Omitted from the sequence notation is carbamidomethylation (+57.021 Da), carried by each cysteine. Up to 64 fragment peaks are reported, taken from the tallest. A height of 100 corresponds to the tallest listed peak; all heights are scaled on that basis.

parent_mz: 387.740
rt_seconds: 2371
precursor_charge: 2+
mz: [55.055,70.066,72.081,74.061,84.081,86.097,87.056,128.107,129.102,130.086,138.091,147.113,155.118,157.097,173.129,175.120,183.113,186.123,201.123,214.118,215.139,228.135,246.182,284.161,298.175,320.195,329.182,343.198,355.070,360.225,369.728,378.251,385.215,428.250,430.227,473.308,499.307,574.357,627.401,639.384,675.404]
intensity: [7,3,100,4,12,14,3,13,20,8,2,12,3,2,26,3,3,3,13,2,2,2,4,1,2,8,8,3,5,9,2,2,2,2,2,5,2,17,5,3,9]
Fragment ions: 147.113 (y1 +K) | 246.182 (y2 +V) | 360.225 (y3 +N) | 473.308 (y4 +L) | 574.357 (y5 +T) | 675.404 (y6 +T) | 201.123 (b2 +VT) | 129.102 (y1-H2O) | 130.086 (y1-NH3) | 343.198 (y3-NH3) | 183.113 (b2-H2O) | 284.161 (b3-H2O) | 173.129 (a2) | 186.123 (internal-NV-CO) | 214.118 (internal-NV) | 215.139 (internal-TL) | 228.135 (internal-LN) | 329.182 (internal-TLN) | 428.250 (internal-TLNV) | 430.227 (internal-TTLN) | 72.081 (V immonium) | 74.061 (T immonium) | 84.081 (K-NH3 immonium) | 86.097 (L/I immonium) | 87.056 (N immonium)
Best candidate: VTTLNVK, probability 0.99
PTMs: none
Formula: C34H63N9O11
Calculated mass: 773.4647 Da
Explained intensity: 82%
Backbone bonds with an ion: 6 of 6
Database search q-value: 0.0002
From protein: Large ribosomal subunit protein uL23 (rplW, Q9HWD7)
Species: Pseudomonas aeruginosa
Neutral mass: 773.465 Da
Order not shown by the fragments: none

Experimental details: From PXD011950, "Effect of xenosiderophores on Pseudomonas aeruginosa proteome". This one is from Pseudomonas aeruginosa PAO1. Recorded for this sample: strain: PAO1; material: cell lysate; medium: iron-starvation medium. Proteolysis was carried out with trypsin. Acquisition instrument: Q Exactive.